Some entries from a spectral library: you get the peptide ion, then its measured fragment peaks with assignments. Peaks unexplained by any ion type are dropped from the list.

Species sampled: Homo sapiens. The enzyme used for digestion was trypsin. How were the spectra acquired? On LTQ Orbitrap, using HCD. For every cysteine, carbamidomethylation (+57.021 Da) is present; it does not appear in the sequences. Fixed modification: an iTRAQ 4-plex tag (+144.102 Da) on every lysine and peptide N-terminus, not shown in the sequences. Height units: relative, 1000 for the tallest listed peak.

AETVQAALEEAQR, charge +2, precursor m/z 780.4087
(175.12, 191) [y1],
(216.15, 229) [b1],
(345.19, 194) [b2],
(374.21, 256) [y3],
(428.23, 1000) [b3-H2O],
(446.24, 312) [b3],
(503.26, 339) [y4],
(517.31, 153) [a4],
(527.30, 296) [b4-H2O],
(545.31, 166) [b4],
(632.30, 111) [y5],
(673.37, 326) [b5],
(744.40, 216) [b6],
(745.38, 171) [y6],
(816.43, 204) [y7]
Conf.: 0.99

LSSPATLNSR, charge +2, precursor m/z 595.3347
(112.09, 47) [imm R-NH3],
(141.10, 35) [int PA-CO],
(145.11, 245) [tag ion],
(158.09, 83) [y1-NH3],
(169.10, 59) [int PA],
(173.09, 28) [int AT],
(175.12, 50) [y1],
(230.20, 98) [a1],
(245.12, 27) [y2-NH3],
(252.13, 63) [int PAT-H2O],
(258.19, 188) [b1],
(262.15, 30) [y2],
(270.15, 24) [int PAT],
(345.23, 35) [b2],
(359.17, 80) [y3-NH3],
(376.19, 71) [y3],
(404.26, 195) [a3],
(414.25, 451) [b3-H2O],
(432.26, 200) [b3],
(472.25, 36) [y4-NH3],
(489.28, 124) [y4],
(586.33, 320) [p-H2O^2],
(590.32, 117) [y5],
(600.35, 95) [b5],
(661.36, 169) [y6],
(683.38, 109) [b6-H2O],
(701.39, 63) [b6],
(741.39, 72) [y7-NH3],
(758.41, 1000) [y7],
(796.47, 34) [b7-H2O],
(827.43, 21) [y8-H2O],
(845.45, 189) [y8],
(932.48, 472) [y9]
Conf.: 0.99

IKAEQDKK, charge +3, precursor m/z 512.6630
(265.70, 30) [b2^2],
(282.21, 1000) [y2^2],
(291.22, 495) [y1],
(301.22, 54) [b3^2],
(339.73, 33) [y3^2],
(344.24, 30) [int KA],
(365.74, 98) [b4^2],
(394.75, 106) [y4-H2O^2],
(395.24, 194) [y4-NH3^2],
(403.76, 150) [y4^2],
(426.93, 45) [y7^3],
(429.77, 77) [b5^2],
(459.27, 37) [y5-H2O^2],
(468.28, 31) [y5^2],
(473.29, 36) [int KAE],
(487.29, 132) [b6^2],
(503.80, 101) [y6^2],
(506.66, 165) [p-H2O^3],
(506.99, 268) [p-NH3^3],
(530.40, 87) [b2],
(563.42, 367) [y2],
(601.44, 45) [b3],
(623.38, 62) [b7^2],
(639.90, 233) [y7^2],
(678.44, 47) [y3],
(730.48, 155) [b4],
(789.48, 30) [y4-NH3],
(973.56, 334) [b6]
Conf.: 0.90